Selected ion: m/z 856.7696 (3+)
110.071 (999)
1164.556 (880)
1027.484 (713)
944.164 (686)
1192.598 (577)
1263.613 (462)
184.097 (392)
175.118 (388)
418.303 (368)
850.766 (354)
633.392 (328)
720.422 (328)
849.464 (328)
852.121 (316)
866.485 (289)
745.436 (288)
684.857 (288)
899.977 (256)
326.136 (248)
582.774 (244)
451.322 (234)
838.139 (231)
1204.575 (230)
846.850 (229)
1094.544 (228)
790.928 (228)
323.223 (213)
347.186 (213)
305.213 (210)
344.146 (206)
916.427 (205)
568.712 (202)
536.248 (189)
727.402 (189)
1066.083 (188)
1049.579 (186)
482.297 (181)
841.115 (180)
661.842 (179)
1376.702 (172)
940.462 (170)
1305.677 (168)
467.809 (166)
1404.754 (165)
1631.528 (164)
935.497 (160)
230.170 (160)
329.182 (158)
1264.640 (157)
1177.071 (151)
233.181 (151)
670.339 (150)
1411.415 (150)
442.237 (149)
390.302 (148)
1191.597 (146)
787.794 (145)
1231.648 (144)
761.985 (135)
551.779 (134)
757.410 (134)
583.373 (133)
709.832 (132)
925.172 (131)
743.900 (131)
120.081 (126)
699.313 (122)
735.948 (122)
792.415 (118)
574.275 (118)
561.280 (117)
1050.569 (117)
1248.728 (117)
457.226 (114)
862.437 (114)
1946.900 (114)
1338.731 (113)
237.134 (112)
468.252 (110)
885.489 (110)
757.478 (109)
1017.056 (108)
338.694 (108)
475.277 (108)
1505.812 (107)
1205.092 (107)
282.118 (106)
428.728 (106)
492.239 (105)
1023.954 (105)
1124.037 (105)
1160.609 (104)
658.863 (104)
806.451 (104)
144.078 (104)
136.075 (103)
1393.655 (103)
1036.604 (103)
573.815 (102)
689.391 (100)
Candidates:
- (+304.21)-ISGASEK(+100.02)DIVHSGLAYTMER - 0.90
PTMs: a TMTpro tag on the N-terminus and succinylation on K7; Formula: C104[13C]7H179N27[15N]2O38S; Calculated monoisotopic mass: 2567.2862 Da; Share of listed intensity explained: 41%; Cleavages seen: 13 of 19; Source protein: Glutamate dehydrogenase 1, mitochondrial (GLUD1, P00367); Protein positions: 497-516; Precursor neutral mass: 2567.287 Da; Order not shown by the fragments: S2-A4, K7-D8, G13-L14, T17-E19
Fragment ions: 110.071 [imm. H], 136.075 [imm. Y], 175.118 [y1], 282.118 [HSG internal], 305.213 [cleaved tag], 329.182 [SGLA internal], 390.302 [a1], 418.303 [b1], 457.226 [K(+100.02)DI internal], 536.248 [y4], 582.774 [y10²⁺], 633.392 [b4], 699.313 [y5], 720.422 [b5], 849.464 [b6], 850.766 [precursor-H2O³⁺], 899.977 [b14²⁺], 916.427 [y15-NH3²⁺], 935.497 [b15²⁺], 940.462 [y8], 1027.484 [y9], 1164.556 [y10], 1192.598 [b8], 1263.613 [y11], 1305.677 [b9], 1376.702 [y12], 1404.754 [b10]

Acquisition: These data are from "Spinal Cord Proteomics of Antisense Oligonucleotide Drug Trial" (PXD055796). The sample derives from Homo sapiens. Conditions of this sample: run type: fraction series; material: spinal cord tissue; extract: high-pH reversed-phase peptide fraction; fraction: 60. The digest was prepared with trypsin. Acquired on Orbitrap Astral with HCD.